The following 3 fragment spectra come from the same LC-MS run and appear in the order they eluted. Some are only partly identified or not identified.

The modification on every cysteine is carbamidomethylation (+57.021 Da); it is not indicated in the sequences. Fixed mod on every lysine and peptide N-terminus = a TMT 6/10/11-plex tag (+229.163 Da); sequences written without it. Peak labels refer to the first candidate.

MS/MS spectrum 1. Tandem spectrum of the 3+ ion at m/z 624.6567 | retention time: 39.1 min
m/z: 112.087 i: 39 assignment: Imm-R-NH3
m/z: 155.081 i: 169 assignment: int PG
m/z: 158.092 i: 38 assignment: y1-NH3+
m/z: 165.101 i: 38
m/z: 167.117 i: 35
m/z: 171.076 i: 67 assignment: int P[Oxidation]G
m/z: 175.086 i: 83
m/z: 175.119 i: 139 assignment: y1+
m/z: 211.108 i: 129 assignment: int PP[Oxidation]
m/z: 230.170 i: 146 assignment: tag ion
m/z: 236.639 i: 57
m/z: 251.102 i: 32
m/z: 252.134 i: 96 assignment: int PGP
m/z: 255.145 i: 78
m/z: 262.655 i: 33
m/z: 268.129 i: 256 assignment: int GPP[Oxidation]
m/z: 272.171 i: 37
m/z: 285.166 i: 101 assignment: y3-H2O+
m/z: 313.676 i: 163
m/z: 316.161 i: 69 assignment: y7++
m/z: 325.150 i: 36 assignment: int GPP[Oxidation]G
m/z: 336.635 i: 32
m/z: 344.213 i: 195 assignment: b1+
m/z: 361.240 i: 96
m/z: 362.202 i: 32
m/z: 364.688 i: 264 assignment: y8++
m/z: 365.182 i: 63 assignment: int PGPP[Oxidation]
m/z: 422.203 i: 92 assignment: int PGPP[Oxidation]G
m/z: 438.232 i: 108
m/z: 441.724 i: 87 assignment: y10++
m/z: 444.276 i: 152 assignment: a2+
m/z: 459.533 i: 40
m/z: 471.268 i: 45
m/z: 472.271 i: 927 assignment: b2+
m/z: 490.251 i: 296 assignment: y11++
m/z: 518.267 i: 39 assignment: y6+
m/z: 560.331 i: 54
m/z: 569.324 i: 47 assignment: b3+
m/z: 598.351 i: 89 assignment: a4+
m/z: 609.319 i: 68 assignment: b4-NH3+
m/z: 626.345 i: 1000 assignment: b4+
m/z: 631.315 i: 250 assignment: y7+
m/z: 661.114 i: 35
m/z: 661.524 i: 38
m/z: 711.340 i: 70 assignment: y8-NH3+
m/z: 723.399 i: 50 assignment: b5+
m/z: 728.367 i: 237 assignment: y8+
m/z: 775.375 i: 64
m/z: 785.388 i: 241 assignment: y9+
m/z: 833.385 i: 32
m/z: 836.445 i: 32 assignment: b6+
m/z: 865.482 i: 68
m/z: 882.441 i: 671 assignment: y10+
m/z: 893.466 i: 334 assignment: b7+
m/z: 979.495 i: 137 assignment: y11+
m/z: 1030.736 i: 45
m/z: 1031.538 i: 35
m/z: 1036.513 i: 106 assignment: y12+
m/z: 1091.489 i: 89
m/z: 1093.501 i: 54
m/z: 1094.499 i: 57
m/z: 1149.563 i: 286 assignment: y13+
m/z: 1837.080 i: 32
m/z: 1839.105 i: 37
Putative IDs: {"NQPGPP[Oxidation]GPPGPP[Oxidation]GSAGAR": "high, 90%"}
Theoretical neutral mass: 1870.9489 Da; Explained intensity: 82%; Protein's organism: Mus musculus; Order not shown by the fragments: G13-A17

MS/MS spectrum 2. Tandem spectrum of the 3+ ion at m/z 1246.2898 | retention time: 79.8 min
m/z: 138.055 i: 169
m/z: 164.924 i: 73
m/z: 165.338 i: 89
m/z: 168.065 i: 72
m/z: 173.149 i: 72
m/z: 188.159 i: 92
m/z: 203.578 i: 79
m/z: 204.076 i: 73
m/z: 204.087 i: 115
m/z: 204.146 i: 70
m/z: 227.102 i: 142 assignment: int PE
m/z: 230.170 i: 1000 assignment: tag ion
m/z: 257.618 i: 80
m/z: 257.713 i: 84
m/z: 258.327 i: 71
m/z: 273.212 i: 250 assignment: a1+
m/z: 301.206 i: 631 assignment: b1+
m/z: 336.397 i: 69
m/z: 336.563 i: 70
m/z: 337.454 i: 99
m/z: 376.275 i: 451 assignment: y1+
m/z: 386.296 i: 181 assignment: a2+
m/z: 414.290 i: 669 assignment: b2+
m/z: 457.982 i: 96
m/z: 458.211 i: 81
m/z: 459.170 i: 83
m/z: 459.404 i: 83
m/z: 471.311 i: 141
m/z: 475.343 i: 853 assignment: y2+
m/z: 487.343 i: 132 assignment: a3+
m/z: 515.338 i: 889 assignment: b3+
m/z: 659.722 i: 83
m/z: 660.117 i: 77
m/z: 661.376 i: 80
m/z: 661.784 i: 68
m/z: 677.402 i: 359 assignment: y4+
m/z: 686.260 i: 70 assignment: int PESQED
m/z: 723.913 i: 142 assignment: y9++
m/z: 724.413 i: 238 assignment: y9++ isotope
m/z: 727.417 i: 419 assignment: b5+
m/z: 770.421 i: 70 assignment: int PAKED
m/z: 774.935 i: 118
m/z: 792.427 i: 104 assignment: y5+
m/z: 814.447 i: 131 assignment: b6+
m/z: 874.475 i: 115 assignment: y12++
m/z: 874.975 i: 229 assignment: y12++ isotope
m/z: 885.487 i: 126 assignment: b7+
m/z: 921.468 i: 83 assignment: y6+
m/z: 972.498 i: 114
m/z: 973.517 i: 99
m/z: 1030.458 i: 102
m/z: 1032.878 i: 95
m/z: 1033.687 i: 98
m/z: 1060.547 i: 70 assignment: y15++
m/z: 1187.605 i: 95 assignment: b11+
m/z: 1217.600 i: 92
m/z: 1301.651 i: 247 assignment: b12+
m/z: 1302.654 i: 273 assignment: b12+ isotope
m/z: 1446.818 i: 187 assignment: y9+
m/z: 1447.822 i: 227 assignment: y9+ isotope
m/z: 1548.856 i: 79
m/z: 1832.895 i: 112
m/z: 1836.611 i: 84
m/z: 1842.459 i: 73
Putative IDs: {"ALTPDSASSGANPESQEDAETPAKEDSDVK via the M+3 peak": "high, 95%"}
Theoretical neutral mass: 3732.8422 Da; Explained intensity: 72%; Protein's organism: Mus musculus; Order not shown by the fragments: P4-D5, S8-A11, P13-S15, Q16-D18, A19-T21, P22-K24, S27-D28

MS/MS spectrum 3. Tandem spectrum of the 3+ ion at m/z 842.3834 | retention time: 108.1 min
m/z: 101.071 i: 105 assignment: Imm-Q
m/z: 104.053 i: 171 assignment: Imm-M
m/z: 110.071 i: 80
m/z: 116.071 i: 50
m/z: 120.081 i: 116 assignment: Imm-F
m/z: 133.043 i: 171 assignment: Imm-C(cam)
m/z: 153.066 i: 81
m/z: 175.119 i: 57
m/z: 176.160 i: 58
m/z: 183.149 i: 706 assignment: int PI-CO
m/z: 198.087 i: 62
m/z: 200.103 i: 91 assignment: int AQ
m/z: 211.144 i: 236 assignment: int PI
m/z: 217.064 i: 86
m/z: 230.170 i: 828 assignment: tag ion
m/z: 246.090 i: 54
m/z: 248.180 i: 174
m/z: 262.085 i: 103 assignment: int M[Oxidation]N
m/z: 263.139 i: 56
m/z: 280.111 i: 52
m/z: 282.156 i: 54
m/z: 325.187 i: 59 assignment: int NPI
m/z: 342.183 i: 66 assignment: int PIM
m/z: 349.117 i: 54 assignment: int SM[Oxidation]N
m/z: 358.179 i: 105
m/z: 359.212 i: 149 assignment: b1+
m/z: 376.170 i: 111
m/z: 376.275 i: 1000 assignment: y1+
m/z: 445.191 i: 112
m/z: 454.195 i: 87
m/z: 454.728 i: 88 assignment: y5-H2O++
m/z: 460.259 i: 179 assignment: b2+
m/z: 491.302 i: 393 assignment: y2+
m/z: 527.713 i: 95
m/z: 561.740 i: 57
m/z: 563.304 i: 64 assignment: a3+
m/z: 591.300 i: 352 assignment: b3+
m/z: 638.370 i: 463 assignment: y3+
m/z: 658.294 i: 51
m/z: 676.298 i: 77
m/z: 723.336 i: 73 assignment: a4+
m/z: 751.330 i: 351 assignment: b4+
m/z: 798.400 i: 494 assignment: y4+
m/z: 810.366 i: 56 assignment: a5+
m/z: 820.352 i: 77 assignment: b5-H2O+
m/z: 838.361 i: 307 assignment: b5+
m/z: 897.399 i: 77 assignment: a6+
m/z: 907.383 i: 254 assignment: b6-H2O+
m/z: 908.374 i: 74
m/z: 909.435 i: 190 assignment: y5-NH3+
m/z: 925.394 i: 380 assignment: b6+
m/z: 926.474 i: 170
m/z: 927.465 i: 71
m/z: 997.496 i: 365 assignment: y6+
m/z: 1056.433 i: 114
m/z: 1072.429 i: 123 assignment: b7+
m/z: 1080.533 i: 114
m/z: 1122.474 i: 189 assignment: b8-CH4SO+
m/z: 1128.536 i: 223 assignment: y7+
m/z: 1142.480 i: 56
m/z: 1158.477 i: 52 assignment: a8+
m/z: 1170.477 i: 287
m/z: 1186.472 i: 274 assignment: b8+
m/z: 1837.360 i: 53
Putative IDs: {"ETMCSSM[Oxidation]NPIMAQCFDK via the M+1 peak": "moderate, 80%", "ETMCSSMNP[Oxidation]IMAQCFDK via the M+1 peak": "very low, 15%"}
Protein's organism: Mus musculus

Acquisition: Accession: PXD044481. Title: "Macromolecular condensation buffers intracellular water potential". The sample was sourced from Mus musculus. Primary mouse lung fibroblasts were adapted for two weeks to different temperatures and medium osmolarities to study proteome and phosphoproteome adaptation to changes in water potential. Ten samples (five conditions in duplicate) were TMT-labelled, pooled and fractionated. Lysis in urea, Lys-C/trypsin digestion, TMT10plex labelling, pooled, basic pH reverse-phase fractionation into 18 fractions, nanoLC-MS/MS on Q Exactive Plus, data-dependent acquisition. Conditions of this sample: material: primary lung fibroblasts; tmt channels: control, hypoosmotic, hyperosmotic, low temperature, high temperature (duplicates) mixed in one run. Enzyme used for proteolysis: trypsin. For these spectra the fragmentation method was HCD.